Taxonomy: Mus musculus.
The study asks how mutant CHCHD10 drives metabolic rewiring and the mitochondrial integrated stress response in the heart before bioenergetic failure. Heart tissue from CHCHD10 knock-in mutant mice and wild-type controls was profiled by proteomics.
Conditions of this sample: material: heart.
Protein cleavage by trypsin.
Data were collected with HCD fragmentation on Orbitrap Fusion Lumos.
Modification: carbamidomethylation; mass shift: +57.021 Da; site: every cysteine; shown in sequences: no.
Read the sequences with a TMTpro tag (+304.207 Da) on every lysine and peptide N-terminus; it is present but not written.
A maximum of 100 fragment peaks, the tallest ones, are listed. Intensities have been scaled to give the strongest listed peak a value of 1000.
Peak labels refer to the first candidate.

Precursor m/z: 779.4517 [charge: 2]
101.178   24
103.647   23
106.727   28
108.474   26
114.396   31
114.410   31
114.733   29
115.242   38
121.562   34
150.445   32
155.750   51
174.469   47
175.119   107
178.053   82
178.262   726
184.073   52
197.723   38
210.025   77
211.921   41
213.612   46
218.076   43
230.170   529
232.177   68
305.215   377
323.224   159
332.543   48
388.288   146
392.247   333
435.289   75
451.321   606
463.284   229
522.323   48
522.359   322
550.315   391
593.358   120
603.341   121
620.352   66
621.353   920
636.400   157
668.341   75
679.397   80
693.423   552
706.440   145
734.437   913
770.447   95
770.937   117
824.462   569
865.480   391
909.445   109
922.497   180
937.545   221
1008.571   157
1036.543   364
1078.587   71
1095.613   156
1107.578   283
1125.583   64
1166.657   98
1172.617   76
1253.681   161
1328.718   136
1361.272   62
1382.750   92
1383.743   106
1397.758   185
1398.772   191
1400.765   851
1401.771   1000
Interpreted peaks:
305.215  cleaved tag
392.247  b1
435.289  a2
451.321  y1
463.284  b2
522.323  a3
522.359  y2
550.315  b3
593.358  a4
603.341  b4-H2O
621.353  b4
636.400  y3
693.423  y4
706.440  a5
734.437  b5
770.447  precursor-H2O++
770.937  precursor-NH3++
824.462  y5
865.480  b6
922.497  b7
937.545  y6
1036.543  b8
1078.587  y8-NH3
1095.613  y8
1107.578  b9
1166.657  y9
Possible identities:
1) SASAIMGNAK (0.99)
Modifications: only the fixed ones; Monoisotopic mass: 1556.8842 Da; Mass error: +3.0 ppm; Cleavages seen: 9 of 9; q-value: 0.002; Observed mass: 1556.889 Da; Peptide ends: one end was not made by the enzyme; Order not shown by the fragments: none